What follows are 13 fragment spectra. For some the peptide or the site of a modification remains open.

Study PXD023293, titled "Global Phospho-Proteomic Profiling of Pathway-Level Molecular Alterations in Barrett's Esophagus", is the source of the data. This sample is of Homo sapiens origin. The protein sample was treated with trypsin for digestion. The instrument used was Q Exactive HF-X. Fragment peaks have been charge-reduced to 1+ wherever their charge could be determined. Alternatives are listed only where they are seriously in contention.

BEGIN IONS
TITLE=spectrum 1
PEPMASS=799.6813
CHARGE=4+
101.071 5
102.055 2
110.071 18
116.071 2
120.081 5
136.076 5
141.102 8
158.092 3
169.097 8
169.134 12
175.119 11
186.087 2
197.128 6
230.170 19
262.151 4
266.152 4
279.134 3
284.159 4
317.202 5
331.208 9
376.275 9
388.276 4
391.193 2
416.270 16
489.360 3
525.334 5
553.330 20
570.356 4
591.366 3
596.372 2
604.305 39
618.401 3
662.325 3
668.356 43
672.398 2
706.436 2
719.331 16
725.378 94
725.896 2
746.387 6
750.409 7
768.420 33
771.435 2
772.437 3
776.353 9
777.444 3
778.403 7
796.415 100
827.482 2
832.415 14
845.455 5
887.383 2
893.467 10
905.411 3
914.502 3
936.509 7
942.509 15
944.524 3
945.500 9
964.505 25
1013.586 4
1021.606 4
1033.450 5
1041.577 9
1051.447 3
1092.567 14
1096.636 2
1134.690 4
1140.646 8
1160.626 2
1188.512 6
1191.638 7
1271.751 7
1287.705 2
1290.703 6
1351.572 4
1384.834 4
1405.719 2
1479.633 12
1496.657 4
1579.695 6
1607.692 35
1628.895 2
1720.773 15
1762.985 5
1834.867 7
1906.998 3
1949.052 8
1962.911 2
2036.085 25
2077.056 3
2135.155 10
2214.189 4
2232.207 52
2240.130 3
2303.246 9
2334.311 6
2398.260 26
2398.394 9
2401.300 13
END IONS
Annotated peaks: 175.119 (y1); 331.208 (y3); 604.305 (y6); 719.331 (y7); 832.415 (y8); 945.500 (y9); 1092.567 (y10); 1191.638 (y11); 1290.703 (y12); 1762.985 (y14); 1949.052 (y16); 2036.085 (y17); 2135.155 (y18); 2232.207 (y19); 2303.246 (y20); 768.420 (y20^3); 317.202 (b1); 416.270 (b2); 553.330 (b3); 668.356 (b4); 725.378 (b5); 796.415 (b6); 893.467 (b7); 964.505 (b8); 1160.626 (b10); 158.092 (y1-NH3); 2214.189 (y19-H2O); 778.403 (b6-H2O); 1287.705 (b21-H2O^2); 388.276 (a2); 525.334 (a3); 936.509 (a8); 141.102 (int. AP-CO); 169.097 (int. AP); 169.134 (int. PV-CO); 197.128 (int. PV); 266.152 (int. PAP); 284.159 (int. PVS); 827.482 (int. PVSGEK[TMT6plex]); 102.055 (immonium E); 110.071 (immonium H); 120.081 (immonium F); 230.170 (cleaved tag)
Rank 1: [TMT6plex]-SVHN[Deamidated]GAPAPVSGEK[TMT6plex]DVVFLLDGSEGVR
P(correct): 0.99
Lower-ranked matches: none
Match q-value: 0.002

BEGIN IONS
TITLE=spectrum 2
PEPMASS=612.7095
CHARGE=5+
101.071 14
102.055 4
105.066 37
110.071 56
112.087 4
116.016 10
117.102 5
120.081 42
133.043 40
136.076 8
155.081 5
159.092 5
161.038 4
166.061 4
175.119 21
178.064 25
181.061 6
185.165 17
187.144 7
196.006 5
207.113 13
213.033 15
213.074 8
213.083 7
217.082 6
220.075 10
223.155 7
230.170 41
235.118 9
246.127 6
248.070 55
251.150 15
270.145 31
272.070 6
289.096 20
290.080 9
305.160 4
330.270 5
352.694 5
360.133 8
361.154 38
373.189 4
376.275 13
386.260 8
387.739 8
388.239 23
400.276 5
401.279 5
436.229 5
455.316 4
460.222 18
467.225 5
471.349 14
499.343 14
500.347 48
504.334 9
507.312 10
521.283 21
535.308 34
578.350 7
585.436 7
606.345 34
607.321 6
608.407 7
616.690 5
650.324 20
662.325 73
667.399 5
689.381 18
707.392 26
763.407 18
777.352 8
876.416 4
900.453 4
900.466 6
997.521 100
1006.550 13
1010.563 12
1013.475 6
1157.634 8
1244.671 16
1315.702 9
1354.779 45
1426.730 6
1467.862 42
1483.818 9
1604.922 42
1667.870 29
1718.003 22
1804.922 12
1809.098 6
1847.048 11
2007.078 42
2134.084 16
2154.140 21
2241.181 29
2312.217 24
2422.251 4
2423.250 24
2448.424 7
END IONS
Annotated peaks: 175.119 (y1); 521.283 (y5); 650.324 (y6); 763.407 (y7); 900.466 (y8); 997.521 (y9); 1354.779 (y10); 1467.862 (y11); 1604.922 (y12); 1718.003 (y13); 1847.048 (y14); 2007.078 (y15); 2154.140 (y16); 2241.181 (y17); 2312.217 (y18); 248.070 (b2); 361.154 (b3); 460.222 (b4); 305.160 (y2-NH3); 2422.251 (y19-H2O); 2423.250 (y19-NH3); 220.075 (a2); 223.155 (int. LH-CO); 235.118 (int. PH); 251.150 (int. LH); 272.070 (int. C[Carbamidomethyl]E-H2O); 289.096 (int. C[Carbamidomethyl]Q); 290.080 (int. C[Carbamidomethyl]E); 360.133 (int. C[Carbamidomethyl]QA); 373.189 (int. C[Carbamidomethyl]LV); 455.316 (int. K[TMT6plex]P); 471.349 (int. LK[TMT6plex]); 608.407 (int. HLK[TMT6plex]); 101.071 (immonium Q); 102.055 (immonium E); 110.071 (immonium H); 112.087 (immonium R-NH3); 120.081 (immonium F); 133.043 (immonium C(cam)); 230.170 (cleaved tag)
Rank 1: SC[Carbamidomethyl]LVC[Carbamidomethyl]QASFC[Carbamidomethyl]ELHLK[TMT6plex]PHLEGAAFR
P(correct): 0.99
Lower-ranked matches: none
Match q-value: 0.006

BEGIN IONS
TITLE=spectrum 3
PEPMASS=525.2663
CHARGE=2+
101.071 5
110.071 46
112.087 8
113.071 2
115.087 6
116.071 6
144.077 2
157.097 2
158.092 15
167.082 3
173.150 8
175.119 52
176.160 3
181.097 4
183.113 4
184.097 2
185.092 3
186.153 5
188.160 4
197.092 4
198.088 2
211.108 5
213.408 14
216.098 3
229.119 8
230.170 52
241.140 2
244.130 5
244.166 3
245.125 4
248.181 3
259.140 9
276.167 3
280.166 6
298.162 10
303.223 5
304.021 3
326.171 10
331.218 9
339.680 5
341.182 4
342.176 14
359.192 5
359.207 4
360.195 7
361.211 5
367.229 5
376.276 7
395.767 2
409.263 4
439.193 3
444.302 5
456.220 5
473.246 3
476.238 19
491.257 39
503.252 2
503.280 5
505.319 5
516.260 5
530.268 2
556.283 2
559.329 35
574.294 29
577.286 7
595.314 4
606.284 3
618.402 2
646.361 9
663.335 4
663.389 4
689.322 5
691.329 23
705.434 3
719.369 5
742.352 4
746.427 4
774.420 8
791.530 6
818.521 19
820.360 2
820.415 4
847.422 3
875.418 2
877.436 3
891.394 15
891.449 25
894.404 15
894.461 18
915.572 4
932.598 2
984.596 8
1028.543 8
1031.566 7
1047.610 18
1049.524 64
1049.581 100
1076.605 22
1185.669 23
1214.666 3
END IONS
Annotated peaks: 175.119 (y1); 359.207 (y3); 473.246 (y4); 574.294 (y5); 689.322 (y6); 361.211 (b1); 476.238 (b2); 577.286 (b3); 691.329 (b4); 875.418 (b6); 158.092 (y1-NH3); 245.125 (y2-NH3); 342.176 (y3-NH3); 456.220 (y4-NH3); 556.283 (y5-H2O); 663.335 (a4); 847.422 (a6); 516.260 (precursor-H2O^2); 1049.524 (precursor); 112.087 (immonium R-NH3); 230.170 (cleaved tag)
Rank 1: [TMT6plex]-MN[Deamidated]TNPSR
P(correct): 0.98
Lower-ranked matches: none
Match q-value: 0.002

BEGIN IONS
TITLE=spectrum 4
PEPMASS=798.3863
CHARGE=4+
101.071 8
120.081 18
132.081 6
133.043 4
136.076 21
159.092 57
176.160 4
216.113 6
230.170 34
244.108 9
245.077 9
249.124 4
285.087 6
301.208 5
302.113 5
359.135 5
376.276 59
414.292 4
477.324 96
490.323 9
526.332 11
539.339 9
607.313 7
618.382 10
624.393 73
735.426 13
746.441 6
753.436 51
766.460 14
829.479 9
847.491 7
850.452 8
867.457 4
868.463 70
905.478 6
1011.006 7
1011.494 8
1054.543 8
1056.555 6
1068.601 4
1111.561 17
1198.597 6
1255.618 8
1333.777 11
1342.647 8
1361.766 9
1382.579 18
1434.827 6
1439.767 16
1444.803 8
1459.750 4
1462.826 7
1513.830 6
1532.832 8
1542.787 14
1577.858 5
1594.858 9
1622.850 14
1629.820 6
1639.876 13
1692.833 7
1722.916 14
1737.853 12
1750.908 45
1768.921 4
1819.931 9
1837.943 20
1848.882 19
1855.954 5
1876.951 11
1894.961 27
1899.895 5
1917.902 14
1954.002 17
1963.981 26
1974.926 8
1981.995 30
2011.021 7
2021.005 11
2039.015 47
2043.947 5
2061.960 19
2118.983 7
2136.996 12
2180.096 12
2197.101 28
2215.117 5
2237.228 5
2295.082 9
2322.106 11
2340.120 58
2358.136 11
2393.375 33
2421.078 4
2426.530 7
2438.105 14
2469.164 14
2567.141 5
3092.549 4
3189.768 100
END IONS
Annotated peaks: -
Rank 1: no peptide assigned

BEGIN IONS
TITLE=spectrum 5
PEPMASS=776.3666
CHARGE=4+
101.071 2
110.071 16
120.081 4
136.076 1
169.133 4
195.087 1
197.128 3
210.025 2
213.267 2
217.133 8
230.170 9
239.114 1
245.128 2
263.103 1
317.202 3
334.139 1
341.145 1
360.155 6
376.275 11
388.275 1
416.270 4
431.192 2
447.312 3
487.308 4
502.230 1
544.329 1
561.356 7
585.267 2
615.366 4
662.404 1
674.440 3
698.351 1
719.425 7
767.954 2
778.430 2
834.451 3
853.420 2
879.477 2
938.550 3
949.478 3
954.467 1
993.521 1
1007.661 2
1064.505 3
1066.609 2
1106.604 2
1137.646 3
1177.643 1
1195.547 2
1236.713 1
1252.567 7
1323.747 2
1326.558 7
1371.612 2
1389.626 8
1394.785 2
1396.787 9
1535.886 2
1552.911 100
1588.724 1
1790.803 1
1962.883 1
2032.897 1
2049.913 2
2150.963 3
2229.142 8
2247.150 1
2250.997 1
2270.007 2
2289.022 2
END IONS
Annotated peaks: 376.275 (y1); 561.356 (y3); 662.404 (y4); 719.425 (y5); 834.451 (y6); 949.478 (y7); 1064.505 (y8); 1195.547 (y9); 1252.567 (y10); 1389.626 (y11); 1588.724 (y13); 1790.803 (y15); 1962.883 (y17); 2049.913 (y18); 2150.963 (y19); 197.128 (b2); 487.308 (y2-NH3); 544.329 (y3-NH3); 1371.612 (y11-H2O); 2032.897 (y18-NH3); 2270.007 (y20-H2O); 2250.997 (b22-H2O); 169.133 (a2); 334.139 (int. FDA); 360.155 (int. PFD); 431.192 (int. PFDA); 502.230 (int. PFDAA); 101.071 (immonium Q); 110.071 (immonium H); 120.081 (immonium F); 230.170 (cleaved tag)
Rank 1: VPFDAATLHTSTAMAAQHGMDDDGTGQK[TMT6plex]
P(correct): 0.99
Lower-ranked matches: none
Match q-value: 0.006

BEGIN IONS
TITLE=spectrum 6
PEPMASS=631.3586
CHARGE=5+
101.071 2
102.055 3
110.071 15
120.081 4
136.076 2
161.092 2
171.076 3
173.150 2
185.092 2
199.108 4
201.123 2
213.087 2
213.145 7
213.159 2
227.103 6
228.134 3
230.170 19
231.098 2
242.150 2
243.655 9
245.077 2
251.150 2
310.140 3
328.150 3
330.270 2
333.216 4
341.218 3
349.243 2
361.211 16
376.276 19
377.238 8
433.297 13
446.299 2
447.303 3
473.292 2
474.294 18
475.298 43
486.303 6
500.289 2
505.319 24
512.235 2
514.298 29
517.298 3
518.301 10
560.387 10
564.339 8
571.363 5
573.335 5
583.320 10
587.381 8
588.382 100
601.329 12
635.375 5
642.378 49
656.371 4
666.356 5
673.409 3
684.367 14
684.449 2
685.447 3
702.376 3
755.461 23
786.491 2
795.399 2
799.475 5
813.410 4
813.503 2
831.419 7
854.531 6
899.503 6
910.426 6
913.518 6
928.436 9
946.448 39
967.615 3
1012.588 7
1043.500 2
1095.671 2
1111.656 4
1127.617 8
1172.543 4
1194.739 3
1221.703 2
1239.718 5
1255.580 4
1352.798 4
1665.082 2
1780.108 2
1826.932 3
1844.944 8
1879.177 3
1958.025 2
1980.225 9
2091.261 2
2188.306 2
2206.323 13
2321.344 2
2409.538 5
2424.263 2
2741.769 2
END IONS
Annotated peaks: 376.276 (y1); 505.319 (y2); 642.378 (y3); 755.461 (y4); 854.531 (y5); 967.615 (y6); 1095.671 (y7); 1194.739 (y8); 1665.082 (y10); 1780.108 (y11); 1879.177 (y12); 1980.225 (y13); 2206.323 (y15); 2321.344 (y16); 377.238 (b1); 514.298 (b2); 601.329 (b3); 702.376 (b4); 831.419 (b5); 946.448 (b6); 1043.500 (b7); 1172.543 (b8); 1844.944 (b12); 1958.025 (b13); 2091.261 (y14-H2O); 2188.306 (y15-H2O); 583.320 (b3-H2O); 684.367 (b4-H2O); 813.410 (b5-H2O); 928.436 (b6-H2O); 1255.580 (b9-H2O); 1826.932 (b12-H2O); 349.243 (a1); 486.303 (a2); 573.335 (a3); 185.092 (int. DP-CO); 199.108 (int. PE-CO); 201.123 (int. TV); 213.087 (int. DP); 213.159 (int. IV); 227.103 (int. PE); 228.134 (int. VQ); 231.098 (int. TE); 242.150 (int. QL); 245.077 (int. ED); 251.150 (int. LH); 310.140 (int. PET-H2O); 328.150 (int. PET); 341.218 (int. IVQ); 473.292 (int. DK[TMT6plex]); 673.409 (int. TVDK[TMT6plex]); 685.447 (int. VDK[TMT6plex]I); 899.503 (int. PETVDK[TMT6plex]); 101.071 (immonium Q); 102.055 (immonium E); 110.071 (immonium H); 120.081 (immonium F); 230.170 (cleaved tag)
Rank 1: [TMT6plex]-FHSTEDPETVDK[TMT6plex]IVQLVLHEK[TMT6plex] via the M+1 peak
P(correct): 0.99
Lower-ranked matches: none
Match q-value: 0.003

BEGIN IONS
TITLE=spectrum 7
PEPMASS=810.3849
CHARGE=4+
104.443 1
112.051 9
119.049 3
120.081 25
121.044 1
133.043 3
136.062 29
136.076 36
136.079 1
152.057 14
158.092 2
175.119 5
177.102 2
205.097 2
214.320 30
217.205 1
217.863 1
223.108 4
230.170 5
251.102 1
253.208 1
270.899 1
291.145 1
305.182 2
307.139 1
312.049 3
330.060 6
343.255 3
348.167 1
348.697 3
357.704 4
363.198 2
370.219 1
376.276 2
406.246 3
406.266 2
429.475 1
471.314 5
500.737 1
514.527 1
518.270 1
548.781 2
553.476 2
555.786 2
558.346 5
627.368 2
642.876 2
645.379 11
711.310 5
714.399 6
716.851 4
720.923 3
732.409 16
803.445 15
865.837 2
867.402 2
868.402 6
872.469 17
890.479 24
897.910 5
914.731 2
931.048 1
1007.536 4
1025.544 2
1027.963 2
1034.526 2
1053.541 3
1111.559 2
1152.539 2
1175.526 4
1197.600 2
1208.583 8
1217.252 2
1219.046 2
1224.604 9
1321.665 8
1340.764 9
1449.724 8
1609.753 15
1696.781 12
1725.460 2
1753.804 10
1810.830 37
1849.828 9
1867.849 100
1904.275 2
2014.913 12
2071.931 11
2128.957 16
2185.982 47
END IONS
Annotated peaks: 175.119 (y1); 363.198 (y3); 711.310 (y6); 867.402 (y8); 1208.583 (y12); 1321.665 (y13); 1449.724 (y14); 1609.753 (y15); 1696.781 (y16); 1753.804 (y17); 1810.830 (y18); 1867.849 (y19); 2014.913 (y20); 2071.931 (y21); 2128.957 (y22); 2185.982 (y23); 343.255 (b1); 471.314 (b2); 558.346 (b3); 645.379 (b4); 732.409 (b5); 803.445 (b6); 890.479 (b7); 1053.541 (b8); 1224.604 (b11); 158.092 (y1-NH3); 716.851 (y14-NH3^2); 868.402 (y17-H2O^2); 1849.828 (y19-H2O); 1027.963 (y21-NH3^2); 627.368 (b4-H2O); 714.399 (b5-H2O); 872.469 (b7-H2O); 1025.544 (a8); 177.102 (int. GF-CO); 205.097 (int. GF); 223.108 (int. SY-CO); 251.102 (int. SY); 120.081 (immonium F); 133.043 (immonium C(cam)); 136.076 (immonium Y); 230.170 (cleaved tag)
Rank 1: [TMT6plex]-LQSSSASYGGGFGGGSC[Carbamidomethyl]QLGGGR[Methyl]GVSTC[Carbamidomethyl]STR
P(correct): 0.85
Lower-ranked matches: another sequence or form (0.15)

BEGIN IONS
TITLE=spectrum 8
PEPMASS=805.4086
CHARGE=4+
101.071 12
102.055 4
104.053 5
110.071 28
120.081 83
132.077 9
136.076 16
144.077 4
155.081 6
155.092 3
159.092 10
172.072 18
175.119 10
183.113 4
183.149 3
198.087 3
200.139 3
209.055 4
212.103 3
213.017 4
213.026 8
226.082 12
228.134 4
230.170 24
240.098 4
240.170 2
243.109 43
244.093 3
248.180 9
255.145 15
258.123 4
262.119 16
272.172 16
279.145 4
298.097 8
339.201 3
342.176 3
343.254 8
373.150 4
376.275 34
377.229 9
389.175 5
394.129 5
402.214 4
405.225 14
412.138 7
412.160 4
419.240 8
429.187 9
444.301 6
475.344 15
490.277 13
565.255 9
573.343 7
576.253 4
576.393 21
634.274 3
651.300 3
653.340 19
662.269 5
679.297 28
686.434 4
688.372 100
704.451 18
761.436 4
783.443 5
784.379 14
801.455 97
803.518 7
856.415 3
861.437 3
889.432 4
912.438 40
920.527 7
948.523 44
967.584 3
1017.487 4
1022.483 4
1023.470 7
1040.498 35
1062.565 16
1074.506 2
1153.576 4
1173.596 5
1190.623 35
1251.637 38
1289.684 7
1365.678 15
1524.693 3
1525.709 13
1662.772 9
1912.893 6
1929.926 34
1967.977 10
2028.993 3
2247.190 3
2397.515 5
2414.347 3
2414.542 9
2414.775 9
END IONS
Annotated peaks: 175.119 (y1); 272.172 (y2); 419.240 (y3); 490.277 (y4); 653.340 (y5); 784.379 (y6); 912.438 (y8); 1040.498 (y9); 1153.576 (y10); 1929.926 (y17); 2028.993 (y18); 343.254 (b1); 444.301 (b2); 573.343 (b3); 688.372 (b4); 801.455 (b5); 948.523 (b6); 1062.565 (b7); 1190.623 (b8); 1289.684 (b9); 255.145 (y2-NH3); 402.214 (y3-NH3); 1023.470 (y9-NH3); 1912.893 (y17-NH3); 783.443 (b5-H2O); 1173.596 (b8-NH3); 920.527 (a6); 155.081 (int. PG); 200.139 (int. QV-CO); 228.134 (int. QV); 243.109 (int. NQ); 262.119 (int. FN); 298.097 (int. HC[Carbamidomethyl]); 339.201 (int. PLQ); 342.176 (int. NQV); 405.225 (int. PGIH); 565.255 (int. PGIHC[Carbamidomethyl]); 101.071 (immonium Q); 102.055 (immonium E); 104.053 (immonium M); 110.071 (immonium H); 120.081 (immonium F); 136.076 (immonium Y); 230.170 (cleaved tag)
Rank 1: [TMT6plex]-LTEDLFNQVPGIHC[Carbamidomethyl]N[Deamidated]PLQGAMYAFPR
P(correct): 0.70
Lower-ranked matches: [TMT6plex]-LTEDLFNQVPGIHC[Carbamidomethyl]NPLQGAMYAFPR via the M+1 peak (0.20)
The 1 Da shift has two readings: isotope or deamidation.

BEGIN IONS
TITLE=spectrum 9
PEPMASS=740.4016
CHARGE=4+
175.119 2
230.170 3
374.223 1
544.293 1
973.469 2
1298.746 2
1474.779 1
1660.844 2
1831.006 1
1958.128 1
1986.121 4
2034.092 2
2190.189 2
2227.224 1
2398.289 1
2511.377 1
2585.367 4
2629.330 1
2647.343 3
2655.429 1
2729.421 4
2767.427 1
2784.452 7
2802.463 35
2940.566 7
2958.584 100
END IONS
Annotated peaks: 175.119 (y1); 973.469 (y10); 1474.779 (y13); 1660.844 (y15); 2585.367 (y22); 374.223 (b2); 544.293 (b4); 1298.746 (b9); 1986.121 (b14); 2227.224 (b17); 2398.289 (b19); 2511.377 (b20); 2655.429 (b22); 2784.452 (b23); 2767.427 (b23-NH3); 1958.128 (a14); 2958.584 (precursor); 230.170 (cleaved tag)
Rank 1: [TMT6plex]-GSP[Oxidation]GP[Oxidation]QGVK[TMT6plex]GESGK[TMT6plex]P[Oxidation]GANGLSGER
P(correct): 0.40
Lower-ranked matches: another sequence or form (0.60)

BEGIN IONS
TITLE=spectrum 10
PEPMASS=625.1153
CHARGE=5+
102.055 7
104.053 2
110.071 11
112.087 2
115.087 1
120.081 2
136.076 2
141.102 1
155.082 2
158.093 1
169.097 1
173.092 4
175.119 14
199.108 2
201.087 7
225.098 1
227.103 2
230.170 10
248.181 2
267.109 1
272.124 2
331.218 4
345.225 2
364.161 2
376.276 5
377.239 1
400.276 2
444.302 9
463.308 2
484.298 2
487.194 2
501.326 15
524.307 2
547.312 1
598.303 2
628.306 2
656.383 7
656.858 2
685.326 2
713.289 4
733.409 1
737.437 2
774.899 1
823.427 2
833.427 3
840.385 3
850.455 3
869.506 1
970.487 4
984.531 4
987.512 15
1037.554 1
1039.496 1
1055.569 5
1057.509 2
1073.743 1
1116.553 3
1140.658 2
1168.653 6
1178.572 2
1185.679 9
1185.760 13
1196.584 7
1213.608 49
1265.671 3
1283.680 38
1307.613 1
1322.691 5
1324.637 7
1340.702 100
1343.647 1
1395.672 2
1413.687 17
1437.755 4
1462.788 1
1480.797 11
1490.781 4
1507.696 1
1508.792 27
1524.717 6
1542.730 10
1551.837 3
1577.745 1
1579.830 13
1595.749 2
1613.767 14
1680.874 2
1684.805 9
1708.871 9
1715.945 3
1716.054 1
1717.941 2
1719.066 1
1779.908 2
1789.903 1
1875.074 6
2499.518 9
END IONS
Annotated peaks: 175.119 (y1); 501.326 (y4); 850.455 (y7); 987.512 (y8); 1116.553 (y9); 1213.608 (y10); 1413.687 (y12); 1542.730 (y13); 1613.767 (y14); 1684.805 (y15); 331.218 (b1); 444.302 (b2); 656.383 (b4); 869.506 (b6); 984.531 (b7); 1055.569 (b8); 1168.653 (b9); 1283.680 (b10); 1340.702 (b11); 1437.755 (b12); 1508.792 (b13); 1579.830 (b14); 1708.871 (b15); 1779.908 (b16); 158.093 (y1-NH3); 484.298 (y4-NH3); 833.427 (y7-NH3); 970.487 (y8-NH3); 1196.584 (y10-NH3); 598.303 (y10-H2O^2); 1324.637 (y11-H2O); 1395.672 (y12-H2O); 1524.717 (y13-H2O); 1595.749 (y14-H2O); 1037.554 (b8-H2O); 1265.671 (b10-H2O); 1322.691 (b11-H2O); 1490.781 (b13-H2O); 1140.658 (a9); 1480.797 (a13); 1551.837 (a14); 1680.874 (a15); 141.102 (int. PA-CO); 155.082 (int. GP); 169.097 (int. PA); 173.092 (int. AE-CO); 199.108 (int. EP-CO); 201.087 (int. AE); 225.098 (int. HS); 227.103 (int. EP); 267.109 (int. EH); 272.124 (int. AAE); 364.161 (int. PEH); 487.194 (int. HSFD); 713.289 (int. PEHSFD); 102.055 (immonium E); 110.071 (immonium H); 112.087 (immonium R-NH3); 120.081 (immonium F); 230.170 (cleaved tag)
Rank 1: [TMT6plex]-TLPN[Deamidated]GRDALDGPAAEAEPEHSFDGLRR
P(correct): 0.95
Lower-ranked matches: none
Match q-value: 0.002

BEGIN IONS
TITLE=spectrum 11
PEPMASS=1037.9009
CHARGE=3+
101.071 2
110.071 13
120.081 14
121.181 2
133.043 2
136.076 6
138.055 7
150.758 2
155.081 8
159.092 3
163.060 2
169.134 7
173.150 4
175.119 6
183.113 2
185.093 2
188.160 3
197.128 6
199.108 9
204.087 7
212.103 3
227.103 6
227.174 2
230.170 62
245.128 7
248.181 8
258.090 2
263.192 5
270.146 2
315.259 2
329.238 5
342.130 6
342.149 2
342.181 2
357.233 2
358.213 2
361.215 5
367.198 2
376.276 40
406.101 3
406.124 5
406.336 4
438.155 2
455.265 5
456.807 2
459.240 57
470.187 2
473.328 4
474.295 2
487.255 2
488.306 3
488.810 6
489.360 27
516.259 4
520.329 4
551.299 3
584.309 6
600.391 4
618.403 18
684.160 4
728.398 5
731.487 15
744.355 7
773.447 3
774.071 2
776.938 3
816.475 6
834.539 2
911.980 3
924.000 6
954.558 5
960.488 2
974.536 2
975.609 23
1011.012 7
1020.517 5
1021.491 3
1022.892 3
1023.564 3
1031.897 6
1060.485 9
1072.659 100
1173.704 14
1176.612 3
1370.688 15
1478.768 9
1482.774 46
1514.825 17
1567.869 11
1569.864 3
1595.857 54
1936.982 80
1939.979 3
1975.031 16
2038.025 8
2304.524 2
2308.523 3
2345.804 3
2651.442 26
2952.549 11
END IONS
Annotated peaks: 376.276 (y1); 489.360 (y2); 618.403 (y3); 731.487 (y4); 975.609 (y6); 488.306 (y6^2); 1072.659 (y7); 1173.704 (y8); 1514.825 (y11); 2651.442 (y21); 459.240 (b3); 516.259 (b4); 744.355 (b6); 1060.485 (b8); 1482.774 (b12); 1595.857 (b13); 1936.982 (b16); 2038.025 (b17); 600.391 (y3-H2O); 960.488 (b16-NH3^2); 1011.012 (b17-NH3^2); 1567.869 (a13); 155.081 (int. GP); 169.134 (int. PV-CO); 197.128 (int. PV); 199.108 (int. TP); 227.103 (int. PE); 227.174 (int. IL); 245.128 (int. PF); 342.130 (int. PED); 342.181 (int. PPF); 358.213 (int. PFL); 455.265 (int. PPFL); 487.255 (int. PFLE); 584.309 (int. PPFLE); 120.081 (immonium F); 133.043 (immonium C(cam)); 230.170 (cleaved tag); 488.810 (y6^2+i)
Rank 1: [TMT6plex]-GGDGPMC[Carbamidomethyl]RPVILLPEDTPPFLELK[TMT6plex] via the M+2 peak
P(correct): 0.99
Lower-ranked matches: none

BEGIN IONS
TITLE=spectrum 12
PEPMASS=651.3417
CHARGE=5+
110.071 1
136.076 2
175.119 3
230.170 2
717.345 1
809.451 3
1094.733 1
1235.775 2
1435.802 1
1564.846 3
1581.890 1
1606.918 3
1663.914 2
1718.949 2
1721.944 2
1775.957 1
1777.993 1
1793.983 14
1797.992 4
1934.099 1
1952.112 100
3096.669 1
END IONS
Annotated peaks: 1094.733 (y5); 1581.890 (y9); 1718.949 (y10); 809.451 (b7); 1564.846 (y9-NH3); 110.071 (immonium H); 230.170 (cleaved tag)
Rank 1: LVRPEVDVM[Oxidation]C[Carbamidomethyl]TAFHDNEETFLK[TMT6plex]K[TMT6plex]
P(correct): 0.60
Lower-ranked matches: another sequence or form (0.40)

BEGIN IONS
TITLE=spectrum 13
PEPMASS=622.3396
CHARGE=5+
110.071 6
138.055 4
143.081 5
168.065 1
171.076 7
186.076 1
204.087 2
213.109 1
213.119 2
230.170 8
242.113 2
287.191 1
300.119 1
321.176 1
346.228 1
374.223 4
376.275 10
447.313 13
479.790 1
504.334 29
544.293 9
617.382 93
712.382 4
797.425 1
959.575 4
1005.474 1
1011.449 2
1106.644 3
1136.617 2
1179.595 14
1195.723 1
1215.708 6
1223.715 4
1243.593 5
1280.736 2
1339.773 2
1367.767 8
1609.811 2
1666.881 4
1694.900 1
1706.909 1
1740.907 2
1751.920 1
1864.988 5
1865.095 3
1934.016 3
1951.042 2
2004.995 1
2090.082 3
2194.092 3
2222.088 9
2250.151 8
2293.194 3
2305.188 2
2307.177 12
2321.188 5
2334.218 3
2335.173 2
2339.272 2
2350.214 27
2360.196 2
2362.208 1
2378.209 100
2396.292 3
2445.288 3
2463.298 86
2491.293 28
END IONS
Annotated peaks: 376.275 (y1); 447.313 (y2); 504.334 (y3); 617.382 (y4); 1740.907 (y16); 2339.272 (y20); 2396.292 (y21); 287.191 (b1); 374.223 (b2); 544.293 (b4); 712.382 (b6); 1223.715 (b9); 1280.736 (b10); 1367.767 (b11); 1666.881 (b14); 1951.042 (b17); 2250.151 (b20); 2321.188 (b21); 2378.209 (b22); 2491.293 (b23); 1934.016 (b17-NH3); 2360.196 (b22-H2O); 346.228 (a2); 1195.723 (a9); 1339.773 (a11); 2293.194 (a21); 2350.214 (a22); 2463.298 (a23); 143.081 (int. P[Oxidation]G-CO); 171.076 (int. P[Oxidation]G); 242.113 (int. P[Oxidation]GA); 300.119 (int. P[Oxidation]GE); 230.170 (cleaved tag)
Rank 1: [TMT6plex]-GSP[Oxidation]GPAGPK[TMT6plex]GSP[Oxidation]GEAGRP[Oxidation]GEAGLP[Oxidation]GAK[TMT6plex]
P(correct): 0.75
Lower-ranked matches: another sequence or form (0.25)